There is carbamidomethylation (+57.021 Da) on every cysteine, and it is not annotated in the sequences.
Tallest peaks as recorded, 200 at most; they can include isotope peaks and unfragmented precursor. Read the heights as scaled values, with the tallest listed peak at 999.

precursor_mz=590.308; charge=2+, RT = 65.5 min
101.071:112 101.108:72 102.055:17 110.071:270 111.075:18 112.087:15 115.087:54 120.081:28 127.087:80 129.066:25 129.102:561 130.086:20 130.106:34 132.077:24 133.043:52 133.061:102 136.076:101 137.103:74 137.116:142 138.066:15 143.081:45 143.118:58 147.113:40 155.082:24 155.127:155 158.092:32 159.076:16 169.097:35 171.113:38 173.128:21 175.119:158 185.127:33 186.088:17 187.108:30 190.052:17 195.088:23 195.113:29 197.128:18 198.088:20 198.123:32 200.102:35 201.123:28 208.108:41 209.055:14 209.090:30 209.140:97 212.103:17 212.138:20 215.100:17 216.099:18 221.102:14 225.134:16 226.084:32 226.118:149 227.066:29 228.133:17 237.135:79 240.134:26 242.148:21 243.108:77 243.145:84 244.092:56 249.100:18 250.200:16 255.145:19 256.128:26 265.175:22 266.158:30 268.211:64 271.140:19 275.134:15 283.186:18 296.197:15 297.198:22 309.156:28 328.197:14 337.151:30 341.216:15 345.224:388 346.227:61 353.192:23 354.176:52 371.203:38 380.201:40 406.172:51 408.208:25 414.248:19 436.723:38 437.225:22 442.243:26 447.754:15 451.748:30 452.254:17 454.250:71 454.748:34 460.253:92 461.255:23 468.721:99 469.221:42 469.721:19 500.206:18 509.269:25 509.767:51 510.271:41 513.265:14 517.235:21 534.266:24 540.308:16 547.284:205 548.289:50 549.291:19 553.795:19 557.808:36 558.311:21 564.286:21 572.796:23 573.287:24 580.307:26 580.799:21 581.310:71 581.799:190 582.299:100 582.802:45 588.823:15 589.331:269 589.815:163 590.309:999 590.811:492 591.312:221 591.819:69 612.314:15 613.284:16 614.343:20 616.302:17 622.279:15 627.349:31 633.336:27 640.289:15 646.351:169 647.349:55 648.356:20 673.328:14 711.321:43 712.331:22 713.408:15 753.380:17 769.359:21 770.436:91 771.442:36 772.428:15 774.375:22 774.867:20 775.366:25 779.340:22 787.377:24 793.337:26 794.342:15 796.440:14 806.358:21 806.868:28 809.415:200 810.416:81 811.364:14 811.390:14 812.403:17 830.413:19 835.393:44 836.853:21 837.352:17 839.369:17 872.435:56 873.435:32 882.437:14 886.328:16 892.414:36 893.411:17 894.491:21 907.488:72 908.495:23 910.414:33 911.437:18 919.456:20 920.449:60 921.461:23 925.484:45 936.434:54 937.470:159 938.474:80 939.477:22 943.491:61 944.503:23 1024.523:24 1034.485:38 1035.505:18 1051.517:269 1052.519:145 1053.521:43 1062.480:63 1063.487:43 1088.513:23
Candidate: KNQYVSN(deam)GLR (prob. 99%)
Modified residues: deamidation on N7
Calculated monoisotopic mass: 1178.6044 Da
Explained intensity: 48%
Cleavages seen: 9 of 9
Source protein: Spondin-2 (SPON2, Q9BUD6)
Position in protein: 86-95
Precursor neutral mass: 1178.601 Da
Residues the ladder does not order: none
Fragment assignments: 590.309 is parent 2+; 590.811 is parent 2+ isotope; 345.224 is y3; 1051.517 is y9; 591.312 is parent 2+ 2nd isotope; 547.284 is y5; 809.415 is y7; 581.799 is parent-NH3 2+; 646.351 is y6; 937.470 is y8; 175.119 is y1; 226.118 is b2-NH3; 1052.519 is y9 isotope; 101.071 is imm Q; 136.076 is imm Y; 582.299 is parent-NH3 2+ isotope; 460.253 is y4; 243.145 is b2; 810.416 is y7 isotope; 938.474 is y8 isotope; 101.108 is a1; 591.819 is parent 2+ 3rd isotope; 346.227 is y3 isotope; 920.449 is y8-NH3; 647.349 is y6 isotope; 354.176 is b3-NH3; 406.172 is int. NQY; 548.289 is y5 isotope; 582.802 is parent-NH3 2+ 2nd isotope; 835.393 is b7; 1053.521 is y9 2nd isotope; 371.203 is b3; 1034.485 is y9-NH3; 892.414 is b8; 158.092 is y1-NH3; 633.336 is b5; 442.243 is y4-H2O; 534.266 is b4; 461.255 is y4 isotope; 353.192 is b3-H2O; 939.477 is y8 2nd isotope; 517.235 is b4-NH3; 919.456 is y8-H2O; 648.356 is y6 2nd isotope; 549.291 is y5 2nd isotope; 893.411 is b8 isotope; 225.134 is b2-H2O; 112.087 is imm R-NH3; 328.197 is y3-NH3

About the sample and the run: Sampled organism(s): Homo sapiens. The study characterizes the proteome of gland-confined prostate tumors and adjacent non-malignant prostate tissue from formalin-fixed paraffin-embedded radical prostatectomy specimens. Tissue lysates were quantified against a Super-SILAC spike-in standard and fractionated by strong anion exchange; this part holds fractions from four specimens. Protease: trypsin. Fragmentation technique: HCD.